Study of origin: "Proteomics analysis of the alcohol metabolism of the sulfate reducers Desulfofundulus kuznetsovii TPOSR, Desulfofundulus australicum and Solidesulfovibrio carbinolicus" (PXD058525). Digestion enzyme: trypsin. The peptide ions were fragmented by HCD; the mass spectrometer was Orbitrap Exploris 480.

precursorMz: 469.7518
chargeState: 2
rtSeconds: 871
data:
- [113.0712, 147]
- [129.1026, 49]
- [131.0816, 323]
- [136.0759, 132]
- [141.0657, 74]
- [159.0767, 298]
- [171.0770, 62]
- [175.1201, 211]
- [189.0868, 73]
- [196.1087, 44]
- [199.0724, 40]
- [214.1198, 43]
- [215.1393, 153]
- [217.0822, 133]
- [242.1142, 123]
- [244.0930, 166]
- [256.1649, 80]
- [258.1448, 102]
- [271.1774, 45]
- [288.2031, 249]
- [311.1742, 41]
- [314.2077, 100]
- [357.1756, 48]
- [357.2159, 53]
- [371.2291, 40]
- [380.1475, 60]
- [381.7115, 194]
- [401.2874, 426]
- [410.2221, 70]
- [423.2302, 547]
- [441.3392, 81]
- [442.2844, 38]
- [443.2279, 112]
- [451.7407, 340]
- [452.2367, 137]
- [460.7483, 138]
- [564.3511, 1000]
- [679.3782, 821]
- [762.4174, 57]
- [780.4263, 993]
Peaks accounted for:
175.1201,y1
288.2031,y2
401.2874,y3
564.3511,y4
679.3782,y5
780.4263,y6
159.0767,b2
271.1774,y2-17
762.4174,y6-18
381.7115,y6-18^2
141.0657,b2-18
242.1142,b3-18
131.0816,a2
460.7483,parent-18^2
189.0868,internal TD-28
199.0724,internal TD-18
217.0822,internal TD
380.1475,internal TDY
136.0759,immonium Y
Call: GTTDYIIR (0.99)
Mods: none; Formula: C41H67N11O14; Monoisotopic mass: 937.4869 Da; Error: +2.3 ppm; Matched intensity: 69%; Backbone bonds with an ion: 6 of 7; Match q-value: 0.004; From protein: Protein-export membrane protein SecF (secF, A0A1M6H7T1); Residues: 74-81; Measured neutral mass: 937.489 Da; Specificity: one end was not made by the enzyme